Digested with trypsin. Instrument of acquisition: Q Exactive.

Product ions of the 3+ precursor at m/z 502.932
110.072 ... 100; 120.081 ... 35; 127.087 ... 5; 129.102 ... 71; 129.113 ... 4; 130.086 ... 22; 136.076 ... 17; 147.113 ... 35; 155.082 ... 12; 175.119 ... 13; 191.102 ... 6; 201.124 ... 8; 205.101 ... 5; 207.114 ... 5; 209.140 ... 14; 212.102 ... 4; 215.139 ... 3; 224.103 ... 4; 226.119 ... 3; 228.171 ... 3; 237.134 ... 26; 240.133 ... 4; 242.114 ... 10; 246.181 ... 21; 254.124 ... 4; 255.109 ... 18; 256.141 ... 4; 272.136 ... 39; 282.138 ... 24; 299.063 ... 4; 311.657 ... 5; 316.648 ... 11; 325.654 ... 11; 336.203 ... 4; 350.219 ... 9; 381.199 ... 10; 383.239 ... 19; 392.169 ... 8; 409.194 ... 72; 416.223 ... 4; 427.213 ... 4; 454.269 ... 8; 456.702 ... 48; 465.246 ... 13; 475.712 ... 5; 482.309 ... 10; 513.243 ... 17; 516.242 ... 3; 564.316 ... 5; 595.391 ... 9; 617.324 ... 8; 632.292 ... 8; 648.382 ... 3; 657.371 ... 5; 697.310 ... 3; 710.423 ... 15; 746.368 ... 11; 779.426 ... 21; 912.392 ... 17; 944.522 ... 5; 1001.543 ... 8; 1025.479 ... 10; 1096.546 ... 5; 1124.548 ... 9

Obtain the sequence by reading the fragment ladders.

From precursor m/z 502.932 and charge 3+, the neutral mass comes to 1505.774 Da.

The y ladder begins at 19.018 (water plus a proton) and is read from the C-terminus:
y1 147.113: +128.095 = K
y2 246.181: +99.068 = V
y3 383.239: +137.058 = H
y4 482.309: +99.070 = V
y5 595.391: +113.082 = L/I
y6 710.423: +115.032 = D
y8 944.522: +234.099 = tentatively A + Y, or F + S, or H + P, order unknown
y9 1001.543: +57.021 = G
Difference between MH+ and the last y ion: 505.24 = a stretch that the mass alone does not identify

From the N-terminus, the b series, with one proton (1.007) as its origin:
b2 272.136: +271.129 = tentatively D + R, order unknown
b3 409.194: +137.058 = H
b 912.392: +503.198 = a stretch that the mass alone does not identify
b 1025.479: +113.087 = L/I
b 1124.548: +99.069 = V
Last b -> MH+ - H2O (whole peptide): 364.22 = a stretch that the mass alone does not identify

Joining the ladders at b 409.194 and y 1001.543: 97.05 = P

Sequence with mass gaps: [271.129]HPG[234.099]DLVHVK. Mass does not tell L from I, so L stands for either.

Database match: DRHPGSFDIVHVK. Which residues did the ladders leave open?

DR accounts for the 271.129 gap (calc. 271.128).
SF accounts for the 234.099 gap (calc. 234.100).
Its calculated mass is 1505.774 Da, and the precursor gives 1505.774.

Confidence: 0.99
Interpreted peaks:
110.07 → Imm-H
120.08 → Imm-F
127.09 → int PG-CO
129.10 → y(1)-H2O+
129.11 → Imm-R
130.09 → y(1)-NH3+
147.11 → y(1)+
155.08 → int PG
205.10 → b(3)++
209.14 → int VH-CO
224.10 → int PGS-H2O
228.17 → y(2)-H2O+
237.13 → int VH
242.11 → int PGS
246.18 → y(2)+
254.12 → b(2)-H2O+
255.11 → b(2)-NH3+
272.14 → b(2)+
282.14 → b(5)++
316.65 → b(6)-H2O++
325.65 → b(6)++
336.20 → int VHV
350.22 → int IVH
381.20 → a(3)+
383.24 → y(3)+
392.17 → b(3)-NH3+
409.19 → b(3)+
456.70 → b(8)++
465.25 → int DIVH
482.31 → y(4)+
513.24 → b(9)++
595.39 → y(5)+
632.29 → b(6)-H2O+
710.42 → y(6)+
912.39 → b(8)+
944.52 → y(8)+
1001.54 → y(9)+
1025.48 → b(9)+
1096.55 → a(10)+
1124.55 → b(10)+